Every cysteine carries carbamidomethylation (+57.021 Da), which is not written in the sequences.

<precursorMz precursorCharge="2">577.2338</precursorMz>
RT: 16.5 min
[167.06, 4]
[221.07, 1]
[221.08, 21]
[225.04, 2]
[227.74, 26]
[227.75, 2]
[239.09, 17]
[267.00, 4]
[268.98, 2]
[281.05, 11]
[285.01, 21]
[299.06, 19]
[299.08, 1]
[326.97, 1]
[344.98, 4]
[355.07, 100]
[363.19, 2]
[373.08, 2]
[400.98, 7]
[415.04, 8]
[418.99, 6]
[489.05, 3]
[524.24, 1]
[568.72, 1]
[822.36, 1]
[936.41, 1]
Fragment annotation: 363.19 (y3); 822.36 (y7); 936.41 (y8); 568.72 (parent-NH3^2+)
Candidate peptides:
1) CGNCGEISEK, probability 0.90
Molecular formula: C43H72N14O19S2
Mass error: -0.8 ppm
Matched intensity: 2%
Backbone bonds with an ion: 3 of 9
Precursor neutral mass: 1152.453 Da

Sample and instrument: Digestion of the proteins employed trypsin. Method used for fragmentation: HCD.